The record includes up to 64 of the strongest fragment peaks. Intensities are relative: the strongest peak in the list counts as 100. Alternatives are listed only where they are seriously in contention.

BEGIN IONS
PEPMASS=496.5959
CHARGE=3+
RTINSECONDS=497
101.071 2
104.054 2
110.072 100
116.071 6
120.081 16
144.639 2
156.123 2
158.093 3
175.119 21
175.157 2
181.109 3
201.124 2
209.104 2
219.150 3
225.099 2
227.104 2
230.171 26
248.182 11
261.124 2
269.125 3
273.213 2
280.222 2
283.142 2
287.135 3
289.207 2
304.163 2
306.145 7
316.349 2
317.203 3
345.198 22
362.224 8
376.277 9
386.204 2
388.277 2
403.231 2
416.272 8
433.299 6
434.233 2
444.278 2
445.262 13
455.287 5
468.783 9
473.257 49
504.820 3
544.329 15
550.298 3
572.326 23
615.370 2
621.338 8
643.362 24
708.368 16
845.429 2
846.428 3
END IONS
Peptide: [TMT6plex]-DQVAHSAFVER
Chance of being right: 99%
Other possibilities: nothing close
PTMs: a TMT 6/10/11-plex tag on the N-terminus
Chemical formula: C62[13C]4H103N18[15N]O20
Precursor mass error: -4.9 ppm
Intensity explained: 79%
Bonds covered: 10 of 10
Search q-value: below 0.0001
Protein match: Heat shock protein HSP 90-beta (hsp90ab1, O57521)
Precursor neutral mass: 1486.766 Da
Stretches of unproven order: none
Peak annotations:
- 101.07: imm. Q
- 110.07: imm. H
- 120.08: imm. F
- 158.09: y1-NH3
- 175.12: y1
- 181.11: internal-AH-CO
- 209.10: internal-AH
- 225.10: internal-HS
- 230.17: whole tag
- 287.14: y2-NH3
- 304.16: y2
- 306.15: internal-SAF
- 317.20: a1
- 345.20: b1
- 386.20: y3-NH3
- 403.23: y3
- 434.23: b6++
- 445.26: a2
- 473.26: b2
- 544.33: a3
- 550.30: y4
- 572.33: b3
- 615.37: a4
- 621.34: y5
- 643.36: b4
- 708.37: y6
- 845.43: y7

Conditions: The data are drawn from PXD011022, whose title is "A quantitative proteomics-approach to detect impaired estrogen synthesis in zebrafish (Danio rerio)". Organism(s): Danio rerio. The sample: material: testis; time: 21 days exposure. Proteolysis: trypsin. Acquired on Q Exactive.